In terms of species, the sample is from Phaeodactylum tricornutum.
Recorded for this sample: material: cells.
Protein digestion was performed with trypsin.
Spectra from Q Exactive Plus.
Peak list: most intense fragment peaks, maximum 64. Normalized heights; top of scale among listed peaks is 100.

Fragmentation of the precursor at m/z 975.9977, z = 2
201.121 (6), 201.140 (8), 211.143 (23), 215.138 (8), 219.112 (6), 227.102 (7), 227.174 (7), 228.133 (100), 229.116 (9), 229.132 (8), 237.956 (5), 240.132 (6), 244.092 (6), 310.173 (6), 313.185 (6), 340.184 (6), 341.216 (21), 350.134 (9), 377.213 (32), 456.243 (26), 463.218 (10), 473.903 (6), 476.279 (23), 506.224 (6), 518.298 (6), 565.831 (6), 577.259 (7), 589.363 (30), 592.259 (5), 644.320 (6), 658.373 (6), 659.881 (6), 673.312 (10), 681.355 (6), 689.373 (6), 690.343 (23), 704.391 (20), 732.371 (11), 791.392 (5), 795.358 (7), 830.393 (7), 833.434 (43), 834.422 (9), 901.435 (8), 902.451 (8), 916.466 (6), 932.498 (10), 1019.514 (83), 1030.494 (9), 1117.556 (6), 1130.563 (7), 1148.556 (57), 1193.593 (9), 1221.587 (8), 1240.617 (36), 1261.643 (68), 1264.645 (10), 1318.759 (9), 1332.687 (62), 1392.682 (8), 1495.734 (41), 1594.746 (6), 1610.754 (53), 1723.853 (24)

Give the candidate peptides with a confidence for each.
NIIDYALEWEDIVTTR
Conf.: 0.99

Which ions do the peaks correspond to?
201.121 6 internal VT
201.140 8 ?
211.143 23 ?
215.138 8 ?
219.112 6 ?
227.102 7 ?
227.174 7 internal II
228.133 100 b2
229.116 9 internal ID
229.132 8 ?
237.956 5 ?
240.132 6 ?
244.092 6 ?
310.173 6 ?
313.185 6 ?
340.184 6 ?
341.216 21 b3
350.134 9 internal DYA
377.213 32 y3
456.243 26 b4
463.218 10 internal IDYA
473.903 6 ?
476.279 23 y4
506.224 6 ?
518.298 6 ?
565.831 6 ?
577.259 7 ?
589.363 30 y5
592.259 5 ?
644.320 6 ?
658.373 6 ?
659.881 6 ?
673.312 10 b6-NH3
681.355 6 ?
689.373 6 ?
690.343 23 b6
704.391 20 y6
732.371 11 ?
791.392 5 ?
795.358 7 ?
830.393 7 ?
833.434 43 y7
834.422 9 ?
901.435 8 ?
902.451 8 ?
916.466 6 ?
932.498 10 ?
1019.514 83 y8
1030.494 9 ?
1117.556 6 ?
1130.563 7 ?
1148.556 57 y9
1193.593 9 ?
1221.587 8 ?
1240.617 36 ?
1261.643 68 y10
1264.645 10 ?
1318.759 9 ?
1332.687 62 y11
1392.682 8 ?
1495.734 41 y12
1594.746 6 ?
1610.754 53 y13
1723.853 24 y14

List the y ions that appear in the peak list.
y3, y4, y5, y6, y7, y8, y9, y10, y11, y12, y13 and y14.

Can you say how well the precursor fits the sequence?
The m/z should be 975.9940 in theory, so the error is +3.8 ppm.